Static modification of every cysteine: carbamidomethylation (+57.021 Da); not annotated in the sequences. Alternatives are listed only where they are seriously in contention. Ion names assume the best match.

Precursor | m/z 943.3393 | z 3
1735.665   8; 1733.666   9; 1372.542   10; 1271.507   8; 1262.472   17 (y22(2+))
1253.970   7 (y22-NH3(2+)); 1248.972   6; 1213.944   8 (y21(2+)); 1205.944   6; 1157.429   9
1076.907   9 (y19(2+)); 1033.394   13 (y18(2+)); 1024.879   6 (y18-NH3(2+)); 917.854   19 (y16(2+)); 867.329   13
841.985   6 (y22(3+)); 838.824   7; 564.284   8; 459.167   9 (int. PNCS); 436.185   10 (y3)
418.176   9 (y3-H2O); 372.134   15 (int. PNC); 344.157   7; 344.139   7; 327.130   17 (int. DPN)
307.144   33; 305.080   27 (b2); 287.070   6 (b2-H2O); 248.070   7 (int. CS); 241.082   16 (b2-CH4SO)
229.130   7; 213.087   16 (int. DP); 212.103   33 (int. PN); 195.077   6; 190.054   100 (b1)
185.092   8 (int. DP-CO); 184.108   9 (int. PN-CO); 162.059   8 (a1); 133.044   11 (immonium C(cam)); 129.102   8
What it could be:
1. (ac)-M(ox)DPNCSCAAGVSCTCAGSCKCKEC - 90%
Mods: acetylation on the N-terminus and oxidation on M1; Monoisotopic mass: 2826.9927 Da; Share of listed intensity explained: 72%; Cleavages seen: 7 of 23; Protein match: Metallothionein-1F (MT1F, P04733); Location: 1-24; Species: Homo sapiens; Residues whose order the peaks leave open: N4-C5, C7-A8, A9-C21, K22-C24

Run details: Sample source (organism): Homo sapiens. Fragment ions were generated by HCD.